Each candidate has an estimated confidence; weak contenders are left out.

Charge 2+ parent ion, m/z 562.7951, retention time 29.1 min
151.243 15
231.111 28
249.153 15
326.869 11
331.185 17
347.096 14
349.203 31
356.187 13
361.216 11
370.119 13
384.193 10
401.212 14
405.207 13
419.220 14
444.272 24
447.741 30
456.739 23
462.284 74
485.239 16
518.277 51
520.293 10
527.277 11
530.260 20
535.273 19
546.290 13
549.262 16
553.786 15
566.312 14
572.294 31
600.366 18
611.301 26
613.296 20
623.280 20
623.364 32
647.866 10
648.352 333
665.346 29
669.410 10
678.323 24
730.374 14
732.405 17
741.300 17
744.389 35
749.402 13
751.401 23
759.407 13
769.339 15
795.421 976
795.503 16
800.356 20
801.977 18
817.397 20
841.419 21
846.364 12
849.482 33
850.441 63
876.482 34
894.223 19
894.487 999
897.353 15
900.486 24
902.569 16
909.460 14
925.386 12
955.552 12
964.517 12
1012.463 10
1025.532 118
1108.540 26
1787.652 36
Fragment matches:
ion	m/z
y(8)	894.487
y(7)	795.421
y(6)	648.352
y(9)	1025.532
y(4)	462.284
y(8)-H2O	876.482
y(3)	349.203
y(8)++	447.741
b(2)	231.111
y(4)-H2O	444.272
precursor-H2O++	553.786
Best match: VMVFGEITTK
Confidence in the match: 99%
Calculated mass: 1123.5947 Da | Error: -17.0 ppm | Bonds covered: 6 of 9 | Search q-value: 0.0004 | Organism: Periconia digitata | Precursor neutral mass: 1123.576 Da | Order not fixed by the main ion series: G5-E6, T8-K10

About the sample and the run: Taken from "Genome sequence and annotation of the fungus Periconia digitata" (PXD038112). The biological source of the sample is Periconia digitata. Conditions of this sample: strain: Y3 (CNCM I-4278); material: mycelium. Digestion enzyme: trypsin. Instrument for these spectra: timsTOF Pro.